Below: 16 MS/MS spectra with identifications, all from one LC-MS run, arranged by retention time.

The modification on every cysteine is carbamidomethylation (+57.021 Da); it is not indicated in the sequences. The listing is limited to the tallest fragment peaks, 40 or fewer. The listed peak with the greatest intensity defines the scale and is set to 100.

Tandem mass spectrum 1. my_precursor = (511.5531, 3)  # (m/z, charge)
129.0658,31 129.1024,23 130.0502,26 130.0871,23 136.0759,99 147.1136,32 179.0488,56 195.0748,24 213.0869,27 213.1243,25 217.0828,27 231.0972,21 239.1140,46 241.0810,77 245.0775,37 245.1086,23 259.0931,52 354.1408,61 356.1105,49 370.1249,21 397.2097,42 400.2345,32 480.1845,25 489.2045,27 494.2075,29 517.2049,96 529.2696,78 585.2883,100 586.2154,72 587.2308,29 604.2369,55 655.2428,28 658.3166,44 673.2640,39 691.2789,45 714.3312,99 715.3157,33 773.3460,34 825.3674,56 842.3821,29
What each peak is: y1 +K = 147.1136, y3 +SY = 397.2097, y5 +ST = 585.2883, y6 +E = 714.3312, y7 +Q = 842.3821, b2 +HT = 239.1140, b3 +D = 354.1408, b4 +Y = 517.2049, b5 +S = 604.2369, y1-18 = 129.1024, y1-17 = 130.0871, y7-17 = 825.3674, b6-18 = 673.2640, internal-TD = 217.0828, immonium Y = 136.0759
Ranking: {"HTDYSSQESTSYK": "confident, 99%"}
PTMs: none; Calculated monoisotopic mass: 1531.6427 Da; Cleavages seen: 9 of 12; Source protein: Beta-galactosidase A (lacA, Q2UCU3)

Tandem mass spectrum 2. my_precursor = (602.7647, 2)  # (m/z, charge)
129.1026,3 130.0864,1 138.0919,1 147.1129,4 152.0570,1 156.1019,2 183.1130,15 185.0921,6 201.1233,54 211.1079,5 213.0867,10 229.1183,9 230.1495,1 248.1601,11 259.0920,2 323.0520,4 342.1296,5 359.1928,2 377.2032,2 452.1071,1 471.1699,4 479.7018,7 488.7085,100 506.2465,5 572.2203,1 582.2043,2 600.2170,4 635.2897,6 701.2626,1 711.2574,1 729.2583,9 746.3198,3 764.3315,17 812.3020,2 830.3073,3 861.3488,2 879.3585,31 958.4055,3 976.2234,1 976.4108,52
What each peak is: y1 +K = 147.1129, y2 +T = 248.1601, y3 +E = 377.2032, y4 +E = 506.2465, y5 +E = 635.2897, y6 +E = 764.3315, y7 +D = 879.3585, y8 +P = 976.4108, y8^2 = 488.7085, b2 +EV = 229.1183, y1-18 = 129.1026, y1-17 = 130.0864, y2-18 = 230.1495, y3-18 = 359.1928, y6-18 = 746.3198, y7-18 = 861.3488, y8-18 = 958.4055, y8-18^2 = 479.7018, b2-18 = 211.1079, a2 = 201.1233, internal-PD-28 = 185.0921, internal-PD = 213.0867, internal-EE = 259.0920, internal-PDE = 342.1296, internal-PDEE = 471.1699, internal-PDEEE = 600.2170, internal-PDEEEE = 729.2583
Ranking: {"EVPDEEEETK": "confident, 99%"}
PTMs: none; Calculated monoisotopic mass: 1203.5143 Da; Cleavages seen: 8 of 9; Source protein: DNA, SC102 (AO090102000620, Q2U9Y1)

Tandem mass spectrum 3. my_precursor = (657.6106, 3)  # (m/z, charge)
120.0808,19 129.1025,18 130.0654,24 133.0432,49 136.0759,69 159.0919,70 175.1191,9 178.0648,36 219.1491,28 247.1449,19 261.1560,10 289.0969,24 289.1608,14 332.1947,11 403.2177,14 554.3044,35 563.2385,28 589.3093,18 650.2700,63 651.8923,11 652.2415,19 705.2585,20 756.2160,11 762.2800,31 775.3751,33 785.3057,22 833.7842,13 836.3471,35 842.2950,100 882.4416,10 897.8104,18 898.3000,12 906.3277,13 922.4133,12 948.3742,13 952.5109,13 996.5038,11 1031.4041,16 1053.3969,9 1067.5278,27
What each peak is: y2 +NK = 261.1560, y3 +A = 332.1947, y5 +WA = 589.3093, y7 +GE = 775.3751, y8 +M[+15.9949] = 922.4133, b8 = 785.3057, b9 +Y = 948.3742, y1-18 = 129.1025, b10-18 = 1031.4041, immonium Y = 136.0759, immonium W = 159.0919
Ranking: {"AGDTHSTDYTM[+15.9949]GEWAANK": "fairly confident, 90%"}
PTMs: oxidation on M11; Calculated monoisotopic mass: 1969.8112 Da; Cleavages seen: 7 of 17; Source protein: Extracellular metalloproteinase NpI (NpI, Q2U1G7)

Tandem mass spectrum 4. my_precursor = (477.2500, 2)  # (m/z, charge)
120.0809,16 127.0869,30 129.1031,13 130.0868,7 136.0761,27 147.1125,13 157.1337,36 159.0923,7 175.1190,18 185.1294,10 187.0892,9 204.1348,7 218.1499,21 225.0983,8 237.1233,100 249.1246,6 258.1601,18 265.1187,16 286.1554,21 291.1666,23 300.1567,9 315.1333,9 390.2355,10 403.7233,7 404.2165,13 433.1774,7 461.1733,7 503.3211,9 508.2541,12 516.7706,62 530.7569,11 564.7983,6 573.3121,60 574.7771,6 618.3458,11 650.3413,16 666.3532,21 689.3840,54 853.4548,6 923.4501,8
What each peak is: y1 +K = 147.1125, y2 +G = 204.1348, y3 +S = 291.1666, y4 +V = 390.2355, y5 +I = 503.3211, y6 +D = 618.3458, y7 +A = 689.3840, b2 +TY = 265.1187, y1-18 = 129.1031, y1-17 = 130.0868, b4-18 = 433.1774, a2 = 237.1233, internal-ADI = 300.1567, immonium Y = 136.0761
Ranking: {"TYADIVSGK": "confident, 99%"}
PTMs: none; Calculated monoisotopic mass: 952.4866 Da; Cleavages seen: 7 of 8; Source protein: Fumarate reductase (AO090003000831, Q2UKF3)

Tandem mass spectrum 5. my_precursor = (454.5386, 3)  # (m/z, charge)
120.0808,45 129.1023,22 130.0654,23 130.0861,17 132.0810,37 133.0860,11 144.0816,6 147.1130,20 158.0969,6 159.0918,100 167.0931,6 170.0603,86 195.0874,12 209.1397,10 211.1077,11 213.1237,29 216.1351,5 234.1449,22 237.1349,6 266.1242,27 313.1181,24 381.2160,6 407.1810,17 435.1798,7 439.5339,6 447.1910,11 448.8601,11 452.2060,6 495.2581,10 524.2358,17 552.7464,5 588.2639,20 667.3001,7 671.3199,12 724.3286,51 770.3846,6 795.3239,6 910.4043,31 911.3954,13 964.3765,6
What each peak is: y1 +K = 147.1130, y2 +S = 234.1449, y3 +F = 381.2160, y4 +N = 495.2581, y6 +GD = 667.3001, y7 +G = 724.3286, y8 +W = 910.4043, y9^2 +H = 524.2358, y10^2 +G = 552.7464, y11^2 +A = 588.2639, b4 = 452.2060, y1-18 = 129.1023, y1-17 = 130.0861, y2-18 = 216.1351, y8-17^2 = 447.1910, b9-17 = 964.3765, p-17^3 = 448.8601, internal-GH-28 = 167.0931, internal-GH = 195.0874, internal-AGH = 266.1242, immonium F = 120.0808, immonium W = 159.0918
Ranking: {"WAGHWGGDNFSK": "confident, 99%"}
PTMs: none; Calculated monoisotopic mass: 1360.5949 Da; Cleavages seen: 10 of 11; Source protein: Alpha-glucosidase (agdA, Q12558)

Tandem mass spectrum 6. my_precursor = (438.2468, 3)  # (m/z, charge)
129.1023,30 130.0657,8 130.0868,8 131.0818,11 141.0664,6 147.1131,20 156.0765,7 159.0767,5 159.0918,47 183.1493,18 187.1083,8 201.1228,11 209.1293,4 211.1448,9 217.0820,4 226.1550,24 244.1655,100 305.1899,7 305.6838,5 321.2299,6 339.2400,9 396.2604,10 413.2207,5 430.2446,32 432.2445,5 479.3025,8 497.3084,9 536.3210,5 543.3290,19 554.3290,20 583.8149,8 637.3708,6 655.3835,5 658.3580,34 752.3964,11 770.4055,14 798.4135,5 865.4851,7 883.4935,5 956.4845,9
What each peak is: y1 +K = 147.1131, y2 +P = 244.1655, y3 +W = 430.2446, y4 +L = 543.3290, y5 +D = 658.3580, b2 +KP = 226.1550, b3 +L = 339.2400, b4 +G = 396.2604, b5 +T = 497.3084, b6 +G = 554.3290, b7 +T = 655.3835, b8 +D = 770.4055, b9 +L = 883.4935, b11^2 +WP = 583.8149, y1-18 = 129.1023, y1-17 = 130.0868, y3-17 = 413.2207, y7-18 = 798.4135, y9-18 = 956.4845, b2-17 = 209.1293, b3-18 = 321.2299, b5-18 = 479.3025, b6-18 = 536.3210, b7-18 = 637.3708, b8-18 = 752.3964, b9-18 = 865.4851, p-18^3 = 432.2445, internal-GT-28 = 131.0818, internal-GT-18 = 141.0664, internal-GT = 159.0767, internal-PL-28 = 183.1493, internal-PL = 211.1448, internal-TD = 217.0820, immonium W = 159.0918
Ranking: {"KPLGTGTDLWPK": "confident, 99%"}
PTMs: none; Calculated monoisotopic mass: 1311.7187 Da; Cleavages seen: 10 of 11; Source protein: DNA, SC005 (AO090005001484, Q2UPW2)

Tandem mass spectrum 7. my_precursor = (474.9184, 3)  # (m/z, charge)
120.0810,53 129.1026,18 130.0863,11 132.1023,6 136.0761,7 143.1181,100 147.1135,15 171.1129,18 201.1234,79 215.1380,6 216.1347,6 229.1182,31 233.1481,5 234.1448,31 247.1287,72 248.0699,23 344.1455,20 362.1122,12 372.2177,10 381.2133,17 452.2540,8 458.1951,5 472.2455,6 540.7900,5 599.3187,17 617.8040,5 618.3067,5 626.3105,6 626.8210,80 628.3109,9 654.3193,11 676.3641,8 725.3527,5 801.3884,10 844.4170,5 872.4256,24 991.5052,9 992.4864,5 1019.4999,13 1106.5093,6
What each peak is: y1 +K = 147.1135, y2 +S = 234.1448, y3 +F = 381.2133, y4 +A = 452.2540, y5 +F = 599.3187, y9^2 = 540.7900, y11^2 +GD = 626.8210, y12^2 +V = 676.3641, b2 +AV = 171.1129, b6 = 628.3109, b7 +P = 725.3527, y1-18 = 129.1026, y1-17 = 130.0863, y2-18 = 216.1347, y11-18^2 = 617.8040, y11-17^2 = 618.3067, a2 = 143.1181, immonium F = 120.0810
Ranking: {"AVGDREPVFAFSK": "confident, 99%"}
PTMs: none; Calculated monoisotopic mass: 1421.7303 Da; Cleavages seen: 10 of 12; Source protein: DNA, SC003 (AO090003000638, Q2UKW9)

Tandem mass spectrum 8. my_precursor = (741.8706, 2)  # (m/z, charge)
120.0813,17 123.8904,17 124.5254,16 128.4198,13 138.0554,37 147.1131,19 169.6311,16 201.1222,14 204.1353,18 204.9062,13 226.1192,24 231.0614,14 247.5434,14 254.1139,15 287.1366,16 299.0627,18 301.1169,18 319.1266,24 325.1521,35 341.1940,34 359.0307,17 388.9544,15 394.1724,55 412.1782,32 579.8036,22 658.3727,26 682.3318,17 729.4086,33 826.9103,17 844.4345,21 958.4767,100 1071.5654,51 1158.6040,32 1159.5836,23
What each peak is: y1 +K = 147.1131, y2 +G = 204.1353, y3 +H = 341.1940, y6 +FVA = 658.3727, y7 +A = 729.4086, y8 +D = 844.4345, y9 +N = 958.4767, y10 +I = 1071.5654, y11 +S = 1158.6040, y11^2 = 579.8036, b3 +[-17.0265]-QAA = 254.1139, b4 +A = 325.1521, b5 +S = 412.1782, b5-18 = 394.1724, a3 = 226.1192, internal-SI = 201.1222, internal-NDA = 301.1169, immonium F = 120.0813
Ranking: {"[-17.0265]-QAAASINDAFVAHGK": "confident, 99%"}
PTMs: cyclisation to pyroglutamate on the N-terminus; Calculated monoisotopic mass: 1481.7263 Da; Cleavages seen: 10 of 14; Source protein: Endo-1,4-beta-xylanase F1 (xynF1, O94163)

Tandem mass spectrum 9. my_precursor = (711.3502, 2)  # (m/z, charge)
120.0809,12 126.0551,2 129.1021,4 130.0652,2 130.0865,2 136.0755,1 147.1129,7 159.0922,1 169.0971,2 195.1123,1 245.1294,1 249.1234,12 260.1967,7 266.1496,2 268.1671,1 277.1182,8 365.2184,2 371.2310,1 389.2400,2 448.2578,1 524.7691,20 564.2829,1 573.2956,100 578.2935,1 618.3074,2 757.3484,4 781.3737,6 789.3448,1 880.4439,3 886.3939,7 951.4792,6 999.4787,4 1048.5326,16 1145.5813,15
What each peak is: y1 +K = 147.1129, y2 +L = 260.1967, y3 +E = 389.2400, y5 +ND = 618.3074, y6 +Y = 781.3737, y7 +V = 880.4439, y8 +A = 951.4792, y9 +P = 1048.5326, y9^2 = 524.7691, y10 +P = 1145.5813, y10^2 = 573.2956, b2 +FE = 277.1182, y1-18 = 129.1021, y1-17 = 130.0865, y3-18 = 371.2310, a2 = 249.1234, internal-PA = 169.0971, internal-PP = 195.1123, internal-PPA = 266.1496, internal-PAV = 268.1671, internal-PPAV = 365.2184, immonium F = 120.0809, immonium Y = 136.0755
Ranking: {"FEPPAVYNDELK": "confident, 99%"}
PTMs: none; Calculated monoisotopic mass: 1420.6874 Da; Cleavages seen: 9 of 11; Source protein: DNA, SC010 (AO090010000644, Q2TWA0)

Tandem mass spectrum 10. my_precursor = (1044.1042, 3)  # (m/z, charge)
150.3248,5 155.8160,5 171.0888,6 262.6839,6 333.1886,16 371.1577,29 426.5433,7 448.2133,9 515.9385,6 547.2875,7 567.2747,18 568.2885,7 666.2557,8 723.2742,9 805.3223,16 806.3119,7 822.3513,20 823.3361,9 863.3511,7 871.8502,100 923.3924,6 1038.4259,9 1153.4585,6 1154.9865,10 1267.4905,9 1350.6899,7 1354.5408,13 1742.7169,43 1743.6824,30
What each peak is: y3 +GTR = 333.1886, y4 +D = 448.2133, y5 +V = 547.2875, y8 +CTD = 923.3924, y9 +D = 1038.4259, y10 +D = 1153.4585, y11 +N = 1267.4905, y12 +S = 1354.5408, y15^2 +GSF = 823.3361, y16 +P = 1742.7169, y16^2 = 871.8502, y22^2 = 1154.9865, b5 = 666.2557, b6 +G = 723.2742, b7 +V = 822.3513, y16-17^2 = 863.3511, b7-17 = 805.3223, internal-PSAD = 371.1577
Ranking: {"CVENYGVPSADPVPGSFSNDDCTDVDGTR": "fairly confident, 90%"}
PTMs: only the fixed ones; Calculated monoisotopic mass: 3129.2928 Da; Cleavages seen: 13 of 28; Source protein: DNA, SC113 (AO090120000454, Q2U5Y7)

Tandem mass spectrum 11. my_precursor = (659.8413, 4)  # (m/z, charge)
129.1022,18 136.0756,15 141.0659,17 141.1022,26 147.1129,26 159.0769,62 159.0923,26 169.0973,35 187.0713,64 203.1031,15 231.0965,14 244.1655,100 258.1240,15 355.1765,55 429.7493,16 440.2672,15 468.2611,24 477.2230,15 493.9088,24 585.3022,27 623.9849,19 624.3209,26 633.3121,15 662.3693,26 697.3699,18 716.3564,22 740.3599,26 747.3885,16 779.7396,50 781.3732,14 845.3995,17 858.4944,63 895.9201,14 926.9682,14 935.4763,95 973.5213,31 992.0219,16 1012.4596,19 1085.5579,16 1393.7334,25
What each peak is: y1 +K = 147.1129, y6 = 662.3693, y8 +PV = 858.4944, y8^2 = 429.7493, y9 +D = 973.5213, y13 = 1393.7334, y13^2 = 697.3699, y17^2 = 935.4763, y17^3 = 623.9849, y18^2 +L = 992.0219, y20^3 +AW = 747.3885, y21^3 +P = 779.7396, b2 +AD = 187.0713, y1-18 = 129.1022, y17-17^2 = 926.9682, a2 = 159.0769, internal-PA-28 = 141.1022, internal-PA = 169.0973, internal-AW = 258.1240, internal-PAW = 355.1765, internal-LPAW = 468.2611, internal-PNHQ = 477.2230, immonium W = 159.0923, y17^3 13C = 624.3209
Ranking: {"ADLPAWLPNHQPSHVDPVVESTVK": "fairly confident, 90%"}
PTMs: none; Calculated monoisotopic mass: 2635.3395 Da; Cleavages seen: 10 of 23; Source protein: DNA, SC003 (AO090003000393, Q2ULI9)

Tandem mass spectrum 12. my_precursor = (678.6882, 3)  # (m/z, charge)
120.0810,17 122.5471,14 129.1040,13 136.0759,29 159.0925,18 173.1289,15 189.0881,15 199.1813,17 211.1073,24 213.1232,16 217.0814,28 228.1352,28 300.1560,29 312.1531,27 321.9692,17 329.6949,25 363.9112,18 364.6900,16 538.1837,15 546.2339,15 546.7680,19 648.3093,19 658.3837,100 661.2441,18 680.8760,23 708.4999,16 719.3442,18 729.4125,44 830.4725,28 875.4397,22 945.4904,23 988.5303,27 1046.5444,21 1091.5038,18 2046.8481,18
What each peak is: y6 = 658.3837, y6^2 = 329.6949, y7 +A = 729.4125, y8 +T = 830.4725, y9 +D = 945.4904, y10 +T = 1046.5444, b2 +VQ = 228.1352, b6^2 = 364.6900, b7 +F = 875.4397, b8 +I = 988.5303, y1-18 = 129.1040, b2-17 = 211.1073, b3-17 = 312.1531, internal-TD-28 = 189.0881, internal-TD = 217.0814, immonium F = 120.0810, immonium Y = 136.0759
Ranking: {"VQTVHYFITDTAPDVISK": "fairly confident, 90%"}
PTMs: none; Calculated monoisotopic mass: 2033.0470 Da; Cleavages seen: 8 of 17; Source protein: DNA, SC010 (AO090010000028, Q2TXS6)

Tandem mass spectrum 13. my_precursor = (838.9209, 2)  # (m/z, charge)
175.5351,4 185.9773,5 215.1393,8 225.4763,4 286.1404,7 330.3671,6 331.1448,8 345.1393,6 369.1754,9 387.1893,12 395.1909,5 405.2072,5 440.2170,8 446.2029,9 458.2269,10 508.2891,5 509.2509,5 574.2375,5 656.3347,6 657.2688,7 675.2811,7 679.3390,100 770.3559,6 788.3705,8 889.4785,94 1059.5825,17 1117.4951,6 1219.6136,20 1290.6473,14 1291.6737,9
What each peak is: y6 = 679.3390, y8 +PI = 889.4785, y10 +GI = 1059.5825, y11 +C = 1219.6136, y12 +A = 1290.6473, b3 +GDI = 286.1404, b4 +T = 387.1893, b5 +A = 458.2269, b7 +CG = 675.2811, b8 +I = 788.3705, b4-18 = 369.1754, b5-18 = 440.2170, b7-18 = 657.2688, b8-18 = 770.3559, internal-IT = 215.1393, internal-CGI = 331.1448, internal-PYNA = 446.2029
Ranking: {"GDITACGIPIPYNASK": "fairly confident, 90%"}
PTMs: only the fixed ones; Calculated monoisotopic mass: 1675.8240 Da; Cleavages seen: 7 of 15; Source protein: Thioredoxin peroxidase (AO090012000676, Q2UCA3)

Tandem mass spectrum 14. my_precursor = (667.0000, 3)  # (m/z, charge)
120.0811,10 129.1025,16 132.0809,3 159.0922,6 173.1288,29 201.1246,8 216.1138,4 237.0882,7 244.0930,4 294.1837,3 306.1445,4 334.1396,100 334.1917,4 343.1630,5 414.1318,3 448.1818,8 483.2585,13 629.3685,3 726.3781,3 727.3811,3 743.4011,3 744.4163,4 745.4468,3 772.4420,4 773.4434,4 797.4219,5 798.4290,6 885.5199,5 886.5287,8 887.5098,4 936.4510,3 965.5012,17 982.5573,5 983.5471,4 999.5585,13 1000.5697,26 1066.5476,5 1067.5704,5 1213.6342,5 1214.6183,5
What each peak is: y6 = 726.3781, y7 +A = 797.4219, y9 +PA = 965.5012, y9^2 = 483.2585, y10 +T = 1066.5476, y11 +F = 1213.6342, b2 +SI = 201.1246, y1-18 = 129.1025, a2 = 173.1288, internal-NEV = 343.1630, immonium F = 120.0811, immonium W = 159.0922
Ranking: {"SIGWNEVFTPAAEELAHK": "fairly confident, 90%"}
PTMs: none; Calculated monoisotopic mass: 1997.9847 Da; Cleavages seen: 6 of 17; Source protein: Probable exo-1,4-beta-xylosidase bxlB (bxlB, Q2TYT2)

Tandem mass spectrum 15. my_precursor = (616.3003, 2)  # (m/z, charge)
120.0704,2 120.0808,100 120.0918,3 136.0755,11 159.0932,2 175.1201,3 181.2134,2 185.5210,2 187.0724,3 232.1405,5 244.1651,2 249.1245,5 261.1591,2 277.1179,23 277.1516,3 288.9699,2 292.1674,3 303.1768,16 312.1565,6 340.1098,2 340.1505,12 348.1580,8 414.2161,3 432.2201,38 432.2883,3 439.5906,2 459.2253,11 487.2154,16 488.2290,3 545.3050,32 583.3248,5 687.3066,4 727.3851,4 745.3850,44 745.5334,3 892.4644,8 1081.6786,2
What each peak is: y1 +R = 175.1201, y2 +G = 232.1405, y3 +A = 303.1768, y4 +E = 432.2201, y5 +I = 545.3050, y7 +EA = 745.3850, y8 +F = 892.4644, b3 +[-17.0265]-QDL = 340.1505, b4 +F = 487.2154, b6 +EA = 687.3066, y4-18 = 414.2161, y7-18 = 727.3851, a3 = 312.1565, a4 = 459.2253, internal-FE-28 = 249.1245, internal-LF = 261.1591, internal-FE = 277.1179, internal-FEA = 348.1580, immonium F = 120.0808
Ranking: {"[-17.0265]-QDLFEAIEAGR": "confident, 99%"}
PTMs: cyclisation to pyroglutamate on the N-terminus; Calculated monoisotopic mass: 1230.5881 Da; Cleavages seen: 7 of 10; Source protein: Catalase B (catB, Q877A8)

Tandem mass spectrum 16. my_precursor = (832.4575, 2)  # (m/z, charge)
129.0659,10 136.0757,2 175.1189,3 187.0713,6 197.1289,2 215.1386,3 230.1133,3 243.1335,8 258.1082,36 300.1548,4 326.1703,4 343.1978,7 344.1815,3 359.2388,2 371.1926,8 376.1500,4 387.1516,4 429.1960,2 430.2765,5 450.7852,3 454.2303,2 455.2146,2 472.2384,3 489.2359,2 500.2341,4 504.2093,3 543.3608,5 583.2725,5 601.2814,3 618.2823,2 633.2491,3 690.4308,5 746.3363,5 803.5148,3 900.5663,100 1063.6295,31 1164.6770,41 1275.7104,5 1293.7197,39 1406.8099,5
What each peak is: y1 +R = 175.1189, y3 +AL = 359.2388, y4 +A = 430.2765, y5 +L = 543.3608, y6 +F = 690.4308, y7 +L = 803.5148, y8 +P = 900.5663, y8^2 = 450.7852, y9 +Y = 1063.6295, y10 +T = 1164.6770, y11 +E = 1293.7197, y12 +I = 1406.8099, b2 +AG = 129.0659, b3 +E = 258.1082, b4 +I = 371.1926, b5 +E = 500.2341, b6 +T = 601.2814, y11-18 = 1275.7104, b6-18 = 583.2725, b7-18 = 746.3363, a3 = 230.1133, a4 = 343.1978, a5 = 472.2384, internal-GE = 187.0713, internal-EI-28 = 215.1386, internal-EI = 243.1335, internal-GEI = 300.1548, internal-IET-18 = 326.1703, internal-IET = 344.1815, internal-GEIE = 429.1960, immonium Y = 136.0757
Ranking: {"AGEIETYPLFLAALR": "confident, 99%"}
PTMs: none; Calculated monoisotopic mass: 1662.8981 Da; Cleavages seen: 12 of 14; Source protein: chitinase (AO090020000207, Q2U4T9)

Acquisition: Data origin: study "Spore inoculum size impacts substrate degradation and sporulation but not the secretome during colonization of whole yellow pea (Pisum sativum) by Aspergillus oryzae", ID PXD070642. The study covers Lathyrus oleraceus and Aspergillus oryzae RIB40. Sample details: material: aqueous extract of colonized pea; time: 7 days; medium: whole yellow pea (solid-state fermentation). Digestion: trypsin. The instrument in this experiment was Orbitrap Exploris 480.